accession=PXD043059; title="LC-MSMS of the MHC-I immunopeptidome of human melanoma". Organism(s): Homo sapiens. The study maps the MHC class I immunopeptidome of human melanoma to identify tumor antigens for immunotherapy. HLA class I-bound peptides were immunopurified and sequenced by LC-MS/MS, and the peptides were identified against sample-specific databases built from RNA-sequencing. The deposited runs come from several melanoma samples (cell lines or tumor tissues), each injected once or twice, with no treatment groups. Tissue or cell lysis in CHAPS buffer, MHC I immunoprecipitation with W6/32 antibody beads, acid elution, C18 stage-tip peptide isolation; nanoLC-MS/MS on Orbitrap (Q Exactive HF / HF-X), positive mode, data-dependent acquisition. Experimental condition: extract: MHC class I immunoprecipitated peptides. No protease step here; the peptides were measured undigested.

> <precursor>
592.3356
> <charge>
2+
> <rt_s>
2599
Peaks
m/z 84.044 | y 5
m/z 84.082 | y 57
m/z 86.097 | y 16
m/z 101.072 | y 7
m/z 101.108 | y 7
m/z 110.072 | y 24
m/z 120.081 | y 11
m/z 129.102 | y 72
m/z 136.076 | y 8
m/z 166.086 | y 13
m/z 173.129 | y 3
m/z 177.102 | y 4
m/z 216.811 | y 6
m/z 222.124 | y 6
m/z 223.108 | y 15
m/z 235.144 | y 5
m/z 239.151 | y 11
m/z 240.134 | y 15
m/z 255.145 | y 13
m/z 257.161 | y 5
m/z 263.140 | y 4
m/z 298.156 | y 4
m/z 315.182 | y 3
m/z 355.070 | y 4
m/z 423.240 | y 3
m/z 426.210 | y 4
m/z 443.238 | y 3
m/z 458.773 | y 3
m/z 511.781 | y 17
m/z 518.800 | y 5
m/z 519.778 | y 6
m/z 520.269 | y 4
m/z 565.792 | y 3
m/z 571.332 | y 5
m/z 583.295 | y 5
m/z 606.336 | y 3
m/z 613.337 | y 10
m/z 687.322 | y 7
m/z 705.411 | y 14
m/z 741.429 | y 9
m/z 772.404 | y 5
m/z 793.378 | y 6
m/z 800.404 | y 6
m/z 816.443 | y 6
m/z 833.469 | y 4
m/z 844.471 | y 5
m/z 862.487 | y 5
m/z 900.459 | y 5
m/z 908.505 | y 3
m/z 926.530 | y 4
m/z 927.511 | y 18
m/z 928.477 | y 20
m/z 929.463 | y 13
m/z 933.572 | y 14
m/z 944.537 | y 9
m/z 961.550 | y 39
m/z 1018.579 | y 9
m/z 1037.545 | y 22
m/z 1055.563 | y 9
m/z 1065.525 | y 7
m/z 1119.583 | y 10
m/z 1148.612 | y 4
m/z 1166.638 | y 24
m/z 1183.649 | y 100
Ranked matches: {"KQWKKYVGF": "confident, 99%"}
Mods: none
Chemical formula: C59H86N14O12
Monoisotopic mass: 1182.6550 Da
Mass error: +1.4 ppm
Bonds covered: 7 of 8
Peak labels: K-NH3 immonium 84.082, b7 961.550, y7 927.511, b2-NH3 240.134, y2 223.108, y1 166.086, b2-H2O 239.151, F immonium 120.081, y5 613.337, b8 1018.579, y8 1055.563, b7-NH3 944.537, y6 741.429, Y immonium 136.076, Q immonium 101.072, a1 101.108, y8-NH3++ 519.778, b4 571.332, b2 257.161, b6 862.487, b6-H2O 844.471, Q-NH3 immonium 84.044, b3-NH3 426.210, b3 443.238, int WKKY 606.336, b6-NH3++ 423.240